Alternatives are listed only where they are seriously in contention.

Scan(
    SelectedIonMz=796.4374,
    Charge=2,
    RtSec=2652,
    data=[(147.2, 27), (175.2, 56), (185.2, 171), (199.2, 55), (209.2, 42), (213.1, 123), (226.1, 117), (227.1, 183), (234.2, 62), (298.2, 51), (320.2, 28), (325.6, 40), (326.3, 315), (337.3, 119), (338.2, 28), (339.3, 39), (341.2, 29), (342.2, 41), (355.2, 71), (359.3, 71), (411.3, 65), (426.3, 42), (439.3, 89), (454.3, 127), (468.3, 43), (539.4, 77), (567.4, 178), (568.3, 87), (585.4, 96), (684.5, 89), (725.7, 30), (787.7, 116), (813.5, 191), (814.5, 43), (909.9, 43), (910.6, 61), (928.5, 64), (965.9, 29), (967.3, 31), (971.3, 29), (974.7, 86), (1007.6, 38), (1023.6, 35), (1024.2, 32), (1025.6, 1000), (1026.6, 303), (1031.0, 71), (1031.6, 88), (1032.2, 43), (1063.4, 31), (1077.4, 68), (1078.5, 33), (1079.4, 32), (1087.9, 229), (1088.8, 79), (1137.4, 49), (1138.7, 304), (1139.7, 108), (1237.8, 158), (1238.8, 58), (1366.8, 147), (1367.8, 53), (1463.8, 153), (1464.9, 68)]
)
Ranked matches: {"KPEVLPDEVPEALR": "almost certain"}
Mods: none
Formula: C71H118N18O23
Share of listed intensity explained: 63%
Species: Homo sapiens
Order not fixed by the main ion series: P10-E11, A12-L13
Assigned peaks:
1025.6,y9
1138.7,y10
1026.6,y9 iso1
813.5,y7
567.4,b5
1237.8,y11
1463.8,y13
1366.8,y12
454.3,b4
337.3,b3-H2O
226.1,b2
787.7,parent-H2O++
1139.7,y10 iso1
585.4,y5
684.5,y6
568.3,b5 iso1
539.4,a5
355.2,b3
359.3,y3
1464.9,y13 iso1
928.5,y8
910.6,y8-H2O
1238.8,y11 iso1
175.2,y1
1367.8,y12 iso1
814.5,y7 iso1
426.3,a4
209.2,b2-NH3
342.2,y3-NH3
341.2,y3-H2O

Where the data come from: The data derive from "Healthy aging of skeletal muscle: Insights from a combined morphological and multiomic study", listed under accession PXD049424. The sample material stems from Homo sapiens. Sample details: material: skeletal muscle biopsy; clinical group: healthy (no neuromuscular disorder); extract: whole tissue protein lysate, tryptic digest. Peptides were produced with trypsin as the protease. Precursors were fragmented using HCD; instrument: Orbitrap Fusion Lumos. MS2 resolution: low (0.5 m/z tolerance).